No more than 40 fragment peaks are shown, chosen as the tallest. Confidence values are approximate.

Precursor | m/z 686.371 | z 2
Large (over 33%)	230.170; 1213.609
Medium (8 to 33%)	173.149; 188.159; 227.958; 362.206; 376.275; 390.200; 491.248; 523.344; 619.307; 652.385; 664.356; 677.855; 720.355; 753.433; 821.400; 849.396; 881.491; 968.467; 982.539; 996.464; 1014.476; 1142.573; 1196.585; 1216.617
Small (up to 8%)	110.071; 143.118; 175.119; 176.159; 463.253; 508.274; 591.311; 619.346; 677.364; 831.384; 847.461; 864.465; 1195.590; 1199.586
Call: [TMT6plex]-C[Carbamidomethyl]TQTEFK[TMT6plex]
Confidence in the match: very strong
Modified residues: a TMT 6/10/11-plex tag on the N-terminus, carbamidomethylation on C1 and a TMT 6/10/11-plex tag on K7 | Molecular formula: C54[13C]8H100N12[15N]2O18S | Matched intensity: 67% | Taxon: Drosophila melanogaster | Observed mass: 1370.727 Da | Specificity: one end was not made by the enzyme
Assigned peaks: 376.275 y1; 523.344 y2; 652.385 y3; 753.433 y4; 881.491 y5; 982.539 y6; 390.200 b1; 491.248 b2; 619.307 b3; 720.355 b4; 849.396 b5; 996.464 b6; 864.465 y5-NH3; 831.384 b5-H2O; 362.206 a1; 463.253 a2; 591.311 a3; 821.400 a5; 968.467 a6; 677.364 precursor-H2O^2; 677.855 precursor-NH3^2; 230.170 intact tag

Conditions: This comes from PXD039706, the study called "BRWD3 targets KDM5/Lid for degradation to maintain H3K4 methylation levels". Species: Drosophila melanogaster. Experimental condition: material: embryos; time: 18-24 h after egg laying; extract: anti-HA immunoprecipitation; mixed conditions: BRWD3-HA IP and Oregon-R control IP, 3 replicates each. The protease used was trypsin. These are HCD spectra acquired on Orbitrap Fusion.